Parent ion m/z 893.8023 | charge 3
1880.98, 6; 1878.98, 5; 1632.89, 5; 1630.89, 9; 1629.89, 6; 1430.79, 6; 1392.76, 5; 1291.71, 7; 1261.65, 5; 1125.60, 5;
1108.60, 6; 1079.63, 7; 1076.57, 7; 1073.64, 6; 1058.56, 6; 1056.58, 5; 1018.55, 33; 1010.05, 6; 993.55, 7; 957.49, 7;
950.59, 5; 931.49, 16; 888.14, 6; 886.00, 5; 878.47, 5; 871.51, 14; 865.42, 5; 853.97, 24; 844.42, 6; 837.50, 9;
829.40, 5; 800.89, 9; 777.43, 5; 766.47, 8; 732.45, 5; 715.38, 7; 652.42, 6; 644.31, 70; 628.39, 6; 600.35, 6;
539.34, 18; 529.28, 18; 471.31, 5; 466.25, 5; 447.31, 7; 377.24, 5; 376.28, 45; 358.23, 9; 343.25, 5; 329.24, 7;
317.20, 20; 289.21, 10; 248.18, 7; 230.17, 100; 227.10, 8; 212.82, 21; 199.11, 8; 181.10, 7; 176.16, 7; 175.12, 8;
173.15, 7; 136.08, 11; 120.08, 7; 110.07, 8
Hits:
#1 [TMT6plex]-SPDDPNRYITPDELANLYK[TMT6plex] | 0.99
Mods: a TMT 6/10/11-plex tag on the N-terminus and a TMT 6/10/11-plex tag on K19
Calculated mass: 2678.3957 Da
Bond coverage: 12 of 18
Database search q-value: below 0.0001
Fragment ions: 376.28 = y1 | 539.34 = y2 | 652.42 = y3 | 766.47 = y4 | 837.50 = y5 | 950.59 = y6 | 1079.63 = y7 | 1291.71 = y9 | 1392.76 = y10 | 1018.55 = y15^2 | 317.20 = b1 | 529.28 = b3 | 644.31 = b4 | 800.89 = b12^2 | 865.42 = b13^2 | 1010.05 = y15-NH3^2 | 289.21 = a1 | 888.14 = p-NH3^3 | 181.10 = internal-TP-H2O | 199.11 = internal-TP | 136.08 = immonium Y | 230.17 = whole tag

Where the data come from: Sample: Equus caballus. Protease for the digest: trypsin. Recorded on Q Exactive HF.